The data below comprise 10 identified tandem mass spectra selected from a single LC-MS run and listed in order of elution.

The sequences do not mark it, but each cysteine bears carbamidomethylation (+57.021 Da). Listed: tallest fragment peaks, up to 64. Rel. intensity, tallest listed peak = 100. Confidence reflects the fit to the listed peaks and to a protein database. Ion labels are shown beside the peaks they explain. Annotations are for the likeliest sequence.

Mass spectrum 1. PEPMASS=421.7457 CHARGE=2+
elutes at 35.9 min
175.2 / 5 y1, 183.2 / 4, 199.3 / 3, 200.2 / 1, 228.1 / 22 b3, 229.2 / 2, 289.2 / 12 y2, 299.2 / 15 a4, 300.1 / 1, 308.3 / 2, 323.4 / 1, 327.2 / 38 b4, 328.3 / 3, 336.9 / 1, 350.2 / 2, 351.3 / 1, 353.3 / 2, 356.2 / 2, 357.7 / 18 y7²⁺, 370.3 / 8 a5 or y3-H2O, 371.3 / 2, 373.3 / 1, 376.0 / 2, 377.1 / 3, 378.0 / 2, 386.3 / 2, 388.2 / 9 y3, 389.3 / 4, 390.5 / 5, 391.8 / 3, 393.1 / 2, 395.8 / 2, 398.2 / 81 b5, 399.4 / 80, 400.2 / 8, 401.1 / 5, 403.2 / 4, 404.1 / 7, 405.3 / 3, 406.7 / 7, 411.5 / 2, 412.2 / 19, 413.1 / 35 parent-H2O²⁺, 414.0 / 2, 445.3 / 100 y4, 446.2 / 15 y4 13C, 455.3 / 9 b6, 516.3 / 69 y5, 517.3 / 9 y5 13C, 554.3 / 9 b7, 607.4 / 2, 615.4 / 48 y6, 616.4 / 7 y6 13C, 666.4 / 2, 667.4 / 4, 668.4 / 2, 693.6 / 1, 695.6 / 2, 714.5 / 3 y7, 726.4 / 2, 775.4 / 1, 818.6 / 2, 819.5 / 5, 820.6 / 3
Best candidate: GAVVAGVNR
Reliability: confident
Mass error: -0.2 ppm
Matched intensity: 70%
Protein match: Protease DO family protein (MXAN_0934, Q1DDS8)
Taxon: Myxococcus xanthus

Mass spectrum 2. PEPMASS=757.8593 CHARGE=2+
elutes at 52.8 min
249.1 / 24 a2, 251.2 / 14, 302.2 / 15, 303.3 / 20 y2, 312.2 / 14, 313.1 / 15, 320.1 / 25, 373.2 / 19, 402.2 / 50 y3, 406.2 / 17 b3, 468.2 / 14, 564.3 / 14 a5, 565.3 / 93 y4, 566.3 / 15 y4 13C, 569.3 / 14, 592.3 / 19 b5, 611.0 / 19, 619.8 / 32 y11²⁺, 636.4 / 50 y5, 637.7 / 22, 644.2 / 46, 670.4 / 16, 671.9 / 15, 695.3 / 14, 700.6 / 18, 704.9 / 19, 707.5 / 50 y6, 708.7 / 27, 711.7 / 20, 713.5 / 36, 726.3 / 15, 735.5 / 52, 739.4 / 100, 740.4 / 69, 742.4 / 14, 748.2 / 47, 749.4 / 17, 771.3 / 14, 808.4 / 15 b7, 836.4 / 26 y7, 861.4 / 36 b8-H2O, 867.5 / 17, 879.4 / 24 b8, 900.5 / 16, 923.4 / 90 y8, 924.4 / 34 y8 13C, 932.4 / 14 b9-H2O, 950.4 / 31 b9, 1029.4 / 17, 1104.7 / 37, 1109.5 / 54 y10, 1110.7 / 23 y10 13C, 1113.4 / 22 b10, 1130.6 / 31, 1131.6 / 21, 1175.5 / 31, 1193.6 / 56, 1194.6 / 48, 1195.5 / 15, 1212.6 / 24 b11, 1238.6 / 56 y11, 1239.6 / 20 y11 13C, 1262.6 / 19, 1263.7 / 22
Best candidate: YIEGESEAAYVQR
Reliability: confident
Mass error: -0.6 ppm
Matched intensity: 45%
Protein match: SGNH/GDSL hydrolase family protein (MXAN_0133, Q1DG08)
Taxon: Myxococcus xanthus

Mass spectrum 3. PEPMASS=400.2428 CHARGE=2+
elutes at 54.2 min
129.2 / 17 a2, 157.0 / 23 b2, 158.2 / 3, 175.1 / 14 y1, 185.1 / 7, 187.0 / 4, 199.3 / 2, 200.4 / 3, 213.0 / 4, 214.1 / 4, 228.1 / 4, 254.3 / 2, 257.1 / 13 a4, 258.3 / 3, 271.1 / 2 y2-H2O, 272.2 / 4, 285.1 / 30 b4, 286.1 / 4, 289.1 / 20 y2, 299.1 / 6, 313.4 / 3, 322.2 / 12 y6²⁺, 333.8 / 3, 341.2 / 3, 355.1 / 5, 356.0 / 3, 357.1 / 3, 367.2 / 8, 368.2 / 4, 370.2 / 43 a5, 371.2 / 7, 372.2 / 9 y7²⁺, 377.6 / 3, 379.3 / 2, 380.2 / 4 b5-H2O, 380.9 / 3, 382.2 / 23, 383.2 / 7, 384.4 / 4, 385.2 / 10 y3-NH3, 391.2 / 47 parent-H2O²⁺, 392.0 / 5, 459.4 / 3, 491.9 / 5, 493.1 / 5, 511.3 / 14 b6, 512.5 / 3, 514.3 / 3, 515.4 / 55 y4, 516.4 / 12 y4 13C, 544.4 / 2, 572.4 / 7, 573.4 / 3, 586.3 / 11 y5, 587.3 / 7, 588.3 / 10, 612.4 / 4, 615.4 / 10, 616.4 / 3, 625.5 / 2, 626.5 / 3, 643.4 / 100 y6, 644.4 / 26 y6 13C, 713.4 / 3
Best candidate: GVGALLNR
Reliability: confident
Mass error: -0.2 ppm
Matched intensity: 69%
Protein match: Glutamate--cysteine ligase (MXAN_5806, Q1D080)
Taxon: Myxococcus xanthus

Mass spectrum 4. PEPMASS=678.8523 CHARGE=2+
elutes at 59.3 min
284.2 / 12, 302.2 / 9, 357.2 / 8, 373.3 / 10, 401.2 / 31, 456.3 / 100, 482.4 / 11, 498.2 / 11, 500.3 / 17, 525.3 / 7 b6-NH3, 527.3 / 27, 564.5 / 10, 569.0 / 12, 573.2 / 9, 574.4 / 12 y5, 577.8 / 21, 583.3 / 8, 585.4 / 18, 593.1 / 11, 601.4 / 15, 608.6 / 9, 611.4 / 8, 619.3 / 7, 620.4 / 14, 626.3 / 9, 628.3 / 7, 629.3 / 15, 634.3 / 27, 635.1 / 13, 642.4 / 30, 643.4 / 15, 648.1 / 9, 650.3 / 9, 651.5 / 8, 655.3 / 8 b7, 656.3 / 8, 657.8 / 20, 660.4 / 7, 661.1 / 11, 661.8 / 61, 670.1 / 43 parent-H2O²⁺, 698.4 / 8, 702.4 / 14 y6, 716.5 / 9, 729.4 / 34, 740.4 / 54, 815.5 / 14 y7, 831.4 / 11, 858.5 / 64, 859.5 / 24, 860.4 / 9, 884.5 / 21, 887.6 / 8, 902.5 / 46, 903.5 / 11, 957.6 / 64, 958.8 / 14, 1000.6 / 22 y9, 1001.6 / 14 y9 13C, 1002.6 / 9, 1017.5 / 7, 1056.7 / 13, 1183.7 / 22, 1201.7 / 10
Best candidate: DGLAGQLQQAEAR
Reliability: fairly confident
Mass error: +7.9 ppm
Matched intensity: 11%
Protein match: Adventurous-gliding motility protein Z (aglZ, Q1D823)
Taxon: Myxococcus xanthus

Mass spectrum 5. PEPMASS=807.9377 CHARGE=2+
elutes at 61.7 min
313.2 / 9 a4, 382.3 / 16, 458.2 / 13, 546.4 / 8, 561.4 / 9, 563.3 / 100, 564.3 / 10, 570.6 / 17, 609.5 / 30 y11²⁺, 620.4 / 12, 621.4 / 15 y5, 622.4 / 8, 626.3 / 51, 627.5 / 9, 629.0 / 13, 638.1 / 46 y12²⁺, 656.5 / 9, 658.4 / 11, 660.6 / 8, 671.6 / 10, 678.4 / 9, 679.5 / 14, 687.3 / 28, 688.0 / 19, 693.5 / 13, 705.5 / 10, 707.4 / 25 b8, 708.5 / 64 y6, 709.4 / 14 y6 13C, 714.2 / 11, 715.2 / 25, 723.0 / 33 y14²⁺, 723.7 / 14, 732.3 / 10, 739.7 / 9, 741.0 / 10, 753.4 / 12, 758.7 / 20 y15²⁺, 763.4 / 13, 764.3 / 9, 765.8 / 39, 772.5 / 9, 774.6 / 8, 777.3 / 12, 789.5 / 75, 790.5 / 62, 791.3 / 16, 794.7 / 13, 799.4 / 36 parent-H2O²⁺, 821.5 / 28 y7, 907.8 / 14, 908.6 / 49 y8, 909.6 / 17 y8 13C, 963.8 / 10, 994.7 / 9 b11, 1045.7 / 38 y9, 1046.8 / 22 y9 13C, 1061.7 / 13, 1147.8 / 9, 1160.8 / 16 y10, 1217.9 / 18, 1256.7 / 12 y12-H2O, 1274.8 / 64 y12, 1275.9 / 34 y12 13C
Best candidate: VAAVGGDHSISYGIIR
Reliability: confident
Mass error: +5.1 ppm
Matched intensity: 42%
Protein match: Agmatinase (MXAN_4431, Q1D421)
Taxon: Myxococcus xanthus

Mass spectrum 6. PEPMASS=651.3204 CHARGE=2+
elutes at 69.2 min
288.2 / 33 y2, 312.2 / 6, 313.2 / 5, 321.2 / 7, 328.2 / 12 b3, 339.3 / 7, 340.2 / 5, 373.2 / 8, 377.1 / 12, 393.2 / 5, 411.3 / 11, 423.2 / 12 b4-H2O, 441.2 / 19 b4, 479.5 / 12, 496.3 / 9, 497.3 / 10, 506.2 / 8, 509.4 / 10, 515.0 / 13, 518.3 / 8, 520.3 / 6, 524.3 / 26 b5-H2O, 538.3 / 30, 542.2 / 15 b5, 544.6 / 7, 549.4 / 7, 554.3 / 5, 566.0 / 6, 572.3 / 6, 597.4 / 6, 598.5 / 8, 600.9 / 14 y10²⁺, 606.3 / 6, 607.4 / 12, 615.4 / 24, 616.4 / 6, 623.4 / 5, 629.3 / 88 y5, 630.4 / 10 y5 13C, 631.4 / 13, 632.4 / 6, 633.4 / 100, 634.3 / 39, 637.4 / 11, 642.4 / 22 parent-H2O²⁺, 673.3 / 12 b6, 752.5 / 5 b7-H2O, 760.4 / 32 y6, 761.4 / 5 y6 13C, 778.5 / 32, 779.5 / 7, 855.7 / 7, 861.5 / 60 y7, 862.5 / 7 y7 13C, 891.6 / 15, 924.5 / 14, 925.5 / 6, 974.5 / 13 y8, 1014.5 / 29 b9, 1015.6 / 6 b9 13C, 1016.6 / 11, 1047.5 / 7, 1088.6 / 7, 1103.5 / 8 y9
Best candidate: TPELTMPEDLR
Reliability: confident
Mass error: -5.4 ppm
Matched intensity: 44%
Protein match: Quinolinate synthase (nadA, Q1D951)
Taxon: Myxococcus xanthus

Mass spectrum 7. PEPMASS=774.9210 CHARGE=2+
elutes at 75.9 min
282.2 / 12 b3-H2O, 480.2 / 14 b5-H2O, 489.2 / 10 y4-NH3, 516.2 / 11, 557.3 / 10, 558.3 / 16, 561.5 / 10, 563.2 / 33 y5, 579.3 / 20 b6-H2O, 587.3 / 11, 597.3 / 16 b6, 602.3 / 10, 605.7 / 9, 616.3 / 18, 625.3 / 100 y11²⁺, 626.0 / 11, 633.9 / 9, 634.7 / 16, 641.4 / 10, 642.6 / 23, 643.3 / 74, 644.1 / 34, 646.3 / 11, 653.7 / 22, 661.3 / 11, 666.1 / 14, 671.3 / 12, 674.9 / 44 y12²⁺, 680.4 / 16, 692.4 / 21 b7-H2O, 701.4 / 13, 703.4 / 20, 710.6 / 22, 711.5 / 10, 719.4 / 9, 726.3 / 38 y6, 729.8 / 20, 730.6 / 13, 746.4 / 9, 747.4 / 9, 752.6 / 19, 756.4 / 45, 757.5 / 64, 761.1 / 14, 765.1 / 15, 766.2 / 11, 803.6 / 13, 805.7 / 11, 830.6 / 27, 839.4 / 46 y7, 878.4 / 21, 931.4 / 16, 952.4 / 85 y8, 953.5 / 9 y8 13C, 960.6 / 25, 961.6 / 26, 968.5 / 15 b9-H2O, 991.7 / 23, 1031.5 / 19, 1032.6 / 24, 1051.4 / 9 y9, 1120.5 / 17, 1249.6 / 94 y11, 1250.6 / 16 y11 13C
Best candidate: VTVPTVIIYGTDDR
Reliability: confident
Mass error: +5.1 ppm
Matched intensity: 40%
Protein match: Hydrolase, alpha/beta fold family (MXAN_0220, Q1DFS1)
Taxon: Myxococcus xanthus

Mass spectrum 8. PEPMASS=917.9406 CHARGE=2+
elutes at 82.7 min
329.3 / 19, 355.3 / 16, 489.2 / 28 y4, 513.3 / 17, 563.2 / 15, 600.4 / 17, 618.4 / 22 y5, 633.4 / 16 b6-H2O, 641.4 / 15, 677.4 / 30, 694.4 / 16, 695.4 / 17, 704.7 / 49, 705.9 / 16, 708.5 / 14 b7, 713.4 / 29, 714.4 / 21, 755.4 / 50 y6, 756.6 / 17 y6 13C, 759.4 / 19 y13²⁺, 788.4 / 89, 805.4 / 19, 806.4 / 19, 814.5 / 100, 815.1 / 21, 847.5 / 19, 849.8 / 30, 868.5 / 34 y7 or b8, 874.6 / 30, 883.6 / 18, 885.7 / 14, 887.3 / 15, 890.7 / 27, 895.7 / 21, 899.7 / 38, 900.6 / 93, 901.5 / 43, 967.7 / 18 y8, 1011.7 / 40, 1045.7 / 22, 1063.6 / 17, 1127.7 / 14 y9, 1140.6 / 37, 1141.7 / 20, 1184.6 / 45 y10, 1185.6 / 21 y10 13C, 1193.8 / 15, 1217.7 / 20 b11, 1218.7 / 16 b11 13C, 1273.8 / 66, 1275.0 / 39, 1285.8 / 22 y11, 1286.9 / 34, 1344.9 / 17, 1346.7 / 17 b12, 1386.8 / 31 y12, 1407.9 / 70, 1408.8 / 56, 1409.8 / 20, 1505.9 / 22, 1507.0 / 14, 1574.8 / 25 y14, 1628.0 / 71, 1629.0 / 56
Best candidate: FLGMTTGCVLHELNDK
Reliability: confident
Mass error: -4.7 ppm
Matched intensity: 22%
Protein match: Protein translocase subunit SecA (secA, Q1D1H8)
Taxon: Myxococcus xanthus

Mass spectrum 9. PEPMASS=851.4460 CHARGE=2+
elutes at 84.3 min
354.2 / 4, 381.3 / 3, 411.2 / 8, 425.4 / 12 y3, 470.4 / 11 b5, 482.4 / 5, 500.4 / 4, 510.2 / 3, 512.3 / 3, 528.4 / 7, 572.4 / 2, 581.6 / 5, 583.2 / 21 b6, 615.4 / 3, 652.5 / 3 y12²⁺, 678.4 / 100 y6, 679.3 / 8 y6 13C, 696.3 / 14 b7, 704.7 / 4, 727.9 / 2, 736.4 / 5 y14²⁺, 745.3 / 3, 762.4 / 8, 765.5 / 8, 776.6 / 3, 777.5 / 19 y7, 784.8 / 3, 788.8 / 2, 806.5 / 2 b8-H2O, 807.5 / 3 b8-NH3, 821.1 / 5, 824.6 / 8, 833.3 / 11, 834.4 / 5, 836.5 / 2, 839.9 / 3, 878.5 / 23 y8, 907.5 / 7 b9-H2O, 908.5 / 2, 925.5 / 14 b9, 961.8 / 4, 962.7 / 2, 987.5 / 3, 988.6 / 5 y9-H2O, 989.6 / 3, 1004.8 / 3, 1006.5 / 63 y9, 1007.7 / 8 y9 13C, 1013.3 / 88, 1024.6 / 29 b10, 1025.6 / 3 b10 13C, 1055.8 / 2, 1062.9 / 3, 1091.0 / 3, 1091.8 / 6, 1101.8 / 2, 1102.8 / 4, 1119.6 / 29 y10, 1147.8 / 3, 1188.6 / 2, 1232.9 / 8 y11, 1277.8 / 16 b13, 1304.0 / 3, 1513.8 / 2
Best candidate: DDPAAILQTVPGVYSR
Reliability: confident
Mass error: +2.4 ppm
Matched intensity: 62%
Protein match: TonB dependent receptor (MXAN_5023, Q1D2E5)
Taxon: Myxococcus xanthus

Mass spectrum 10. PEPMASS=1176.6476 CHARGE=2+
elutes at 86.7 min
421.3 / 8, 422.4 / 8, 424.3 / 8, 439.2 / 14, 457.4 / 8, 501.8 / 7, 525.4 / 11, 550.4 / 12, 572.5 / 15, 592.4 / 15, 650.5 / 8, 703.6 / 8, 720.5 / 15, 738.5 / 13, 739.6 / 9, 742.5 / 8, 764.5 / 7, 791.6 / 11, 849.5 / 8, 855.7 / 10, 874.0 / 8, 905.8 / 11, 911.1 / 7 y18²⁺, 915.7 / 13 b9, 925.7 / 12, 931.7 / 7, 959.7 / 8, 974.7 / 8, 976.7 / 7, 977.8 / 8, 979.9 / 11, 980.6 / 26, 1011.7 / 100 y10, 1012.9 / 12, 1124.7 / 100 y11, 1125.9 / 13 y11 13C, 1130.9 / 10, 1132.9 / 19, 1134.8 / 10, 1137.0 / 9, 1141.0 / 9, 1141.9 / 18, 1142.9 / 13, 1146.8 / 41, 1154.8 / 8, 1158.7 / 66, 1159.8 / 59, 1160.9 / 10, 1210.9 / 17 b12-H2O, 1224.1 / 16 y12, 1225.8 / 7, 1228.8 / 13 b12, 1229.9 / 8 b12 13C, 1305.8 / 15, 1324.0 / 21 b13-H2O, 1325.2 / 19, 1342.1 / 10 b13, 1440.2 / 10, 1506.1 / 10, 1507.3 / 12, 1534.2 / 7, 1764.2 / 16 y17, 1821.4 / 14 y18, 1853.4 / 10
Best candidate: TTTDIGPTQLTVLPGGDAIIVNR
Reliability: fairly confident
Mass error: +4.7 ppm
Matched intensity: 34%
Protein match: Uncharacterized protein (MXAN_4641, Q1D3G6)
Taxon: Myxococcus xanthus

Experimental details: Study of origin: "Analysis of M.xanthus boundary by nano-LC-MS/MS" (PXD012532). Sample from Myxococcus xanthus DK 1622. Colony cells at interaction zone scraped from CTT agar, sonicated in PBS, reduced/alkylated, filter desalted, trypsin in-solution digest, ZipTip C18; nano-LC C18 (Reprosil) 120 min gradient, LTQ Orbitrap Velos Pro, DDA top10 CID. The sample: strain: DK1622; material: colony cells from interaction zone; medium: CTT agar (1.5%); pairing: wild type with wild type (non-boundary); genotype: wild type. Digested with trypsin. Fragment spectra were generated by CID and measured on LTQ Orbitrap Velos. MS2 resolution: low (0.5 m/z tolerance).